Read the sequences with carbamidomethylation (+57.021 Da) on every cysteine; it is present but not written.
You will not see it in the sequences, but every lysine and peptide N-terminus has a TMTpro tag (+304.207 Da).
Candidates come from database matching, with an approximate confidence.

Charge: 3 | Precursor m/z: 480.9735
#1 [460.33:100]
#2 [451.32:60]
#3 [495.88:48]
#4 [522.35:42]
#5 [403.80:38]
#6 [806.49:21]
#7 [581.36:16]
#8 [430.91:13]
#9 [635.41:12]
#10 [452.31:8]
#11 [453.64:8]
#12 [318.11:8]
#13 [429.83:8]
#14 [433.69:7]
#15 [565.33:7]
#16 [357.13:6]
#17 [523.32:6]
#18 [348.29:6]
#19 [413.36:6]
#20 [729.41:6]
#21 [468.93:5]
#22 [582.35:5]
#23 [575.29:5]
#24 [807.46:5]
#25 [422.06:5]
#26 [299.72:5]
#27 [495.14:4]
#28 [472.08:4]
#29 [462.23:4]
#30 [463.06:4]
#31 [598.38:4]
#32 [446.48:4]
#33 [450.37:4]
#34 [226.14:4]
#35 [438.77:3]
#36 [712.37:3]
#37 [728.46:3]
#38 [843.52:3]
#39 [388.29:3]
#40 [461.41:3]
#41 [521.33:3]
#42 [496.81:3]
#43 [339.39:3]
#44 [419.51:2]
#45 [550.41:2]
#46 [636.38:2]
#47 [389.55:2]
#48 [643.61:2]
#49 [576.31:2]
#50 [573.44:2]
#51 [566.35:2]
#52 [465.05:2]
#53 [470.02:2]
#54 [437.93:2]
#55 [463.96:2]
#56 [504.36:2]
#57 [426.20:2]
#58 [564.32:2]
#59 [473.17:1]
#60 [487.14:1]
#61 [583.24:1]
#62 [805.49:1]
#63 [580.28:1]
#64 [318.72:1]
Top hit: YIPQLAK
Probability correct: 90%
Competing matches: YLPQLAK (confidence 5%)
I/L variants: identical fragment masses.
Modified residues: only the fixed ones
Monoisotopic mass: 1439.8997 Da
Mass error: -0.7 ppm
Explained intensity: 70%
Cleavages seen: 4 of 6
Neutral mass: 1439.899 Da
Residues whose order the peaks leave open: Y1-I2, P3-Q4
Peak identities (top candidate): 318.11 y3^2, 403.80 b4^2, 430.91 y5^2, 451.32 y1, 452.31 y1 iso1, 460.33 b5^2, 495.88 b6^2, 522.35 y2, 523.32 y2 iso1, 581.36 b2, 582.35 b2 iso1, 635.41 y3, 636.38 y3 iso1, 806.49 b4, 807.46 b4 iso1

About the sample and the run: The sample is from Homo sapiens. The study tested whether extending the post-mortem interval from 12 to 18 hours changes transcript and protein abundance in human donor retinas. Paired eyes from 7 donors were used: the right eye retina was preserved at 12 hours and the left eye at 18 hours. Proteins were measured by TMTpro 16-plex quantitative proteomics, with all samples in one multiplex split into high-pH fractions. The sample: material: retina (macular punch inferior to fovea); mixed in multiplex: post-mortem interval 12 h and 18 h, 7 donors; fraction: high pH fraction 33% acetonitrile. Protease used: trypsin. Spectra were recorded on Orbitrap Eclipse using CID fragmentation. Low-resolution MS/MS; allow 0.5 m/z on fragment masses.